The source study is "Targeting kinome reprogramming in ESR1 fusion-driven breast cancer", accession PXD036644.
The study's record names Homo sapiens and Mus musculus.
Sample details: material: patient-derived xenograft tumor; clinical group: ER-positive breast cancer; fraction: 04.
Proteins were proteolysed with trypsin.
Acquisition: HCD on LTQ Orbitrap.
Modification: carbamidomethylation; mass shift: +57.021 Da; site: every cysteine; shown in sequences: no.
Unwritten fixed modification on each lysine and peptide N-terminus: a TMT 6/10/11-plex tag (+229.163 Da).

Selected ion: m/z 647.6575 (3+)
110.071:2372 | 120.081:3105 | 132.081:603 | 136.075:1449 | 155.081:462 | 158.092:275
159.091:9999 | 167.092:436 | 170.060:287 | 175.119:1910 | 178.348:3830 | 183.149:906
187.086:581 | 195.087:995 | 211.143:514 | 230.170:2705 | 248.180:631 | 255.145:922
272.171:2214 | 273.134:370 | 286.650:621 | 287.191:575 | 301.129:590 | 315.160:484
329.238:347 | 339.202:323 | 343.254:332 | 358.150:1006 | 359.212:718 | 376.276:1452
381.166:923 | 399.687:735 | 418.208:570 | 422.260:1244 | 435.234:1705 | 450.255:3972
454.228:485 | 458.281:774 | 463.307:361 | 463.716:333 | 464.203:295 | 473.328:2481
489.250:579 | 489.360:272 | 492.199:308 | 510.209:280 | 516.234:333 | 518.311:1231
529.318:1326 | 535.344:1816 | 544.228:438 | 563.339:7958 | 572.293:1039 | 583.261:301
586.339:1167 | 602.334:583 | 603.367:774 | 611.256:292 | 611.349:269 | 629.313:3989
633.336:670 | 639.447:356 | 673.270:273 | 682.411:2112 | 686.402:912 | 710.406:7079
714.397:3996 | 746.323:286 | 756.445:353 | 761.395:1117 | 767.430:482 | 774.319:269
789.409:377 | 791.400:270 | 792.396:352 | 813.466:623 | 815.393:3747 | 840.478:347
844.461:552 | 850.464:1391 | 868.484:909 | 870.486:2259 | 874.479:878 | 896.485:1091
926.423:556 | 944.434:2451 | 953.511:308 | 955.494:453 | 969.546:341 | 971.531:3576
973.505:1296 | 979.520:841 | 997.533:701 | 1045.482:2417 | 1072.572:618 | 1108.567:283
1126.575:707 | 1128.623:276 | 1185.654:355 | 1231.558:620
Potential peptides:
1) GYLFWTEWGHYPR (prob. 0.99)
PTMs: only the fixed ones
Chemical formula: C93[13C]4H126N21[15N]O21
Explained intensity: 63%
Precursor neutral mass: 1939.951 Da
Order not fixed by the main ion series: none
Explained peaks:
110.071	imm H
120.081	imm F
136.075	imm Y
158.092	y1-NH3+
159.091	imm W
167.092	int. GH-CO
175.119	y1+
195.087	int. GH
230.170	whole tag
255.145	y2-NH3+
272.171	y2+
273.134	int. HY-CO
286.650	y4++
287.191	b1+
301.129	int. HY
315.160	y5++
358.150	int. GHY
381.166	int. WGH
399.687	y6-NH3++
418.208	y3-NH3+
422.260	a2+
435.234	y3+
450.255	b2+
463.716	y7-H2O++
464.203	y7-NH3++
510.209	int. EWGH
535.344	a3+
544.228	int. WGHY
563.339	b3+
572.293	y4+
629.313	y5+
682.411	a4+
710.406	b4+
815.393	y6+
868.484	a5+
896.485	b5+
926.423	y7-H2O+
944.434	y7+
979.520	b6-H2O+
997.533	b6+
1045.482	y8+
1108.567	b7-H2O+
1126.575	b7+
1231.558	y9+
Apparently also in the isolation window: EVAGQVGVPLQDLMVR (3+, m/z 647.37): b2+ 458.281, y4+ 518.311, b3+ 529.318, b4+ 586.339, y5+ 633.336, b5+ 714.397, y6+ 761.395, b6+ 813.466, b7+ 870.486, y7+ 874.479, y8+ 971.531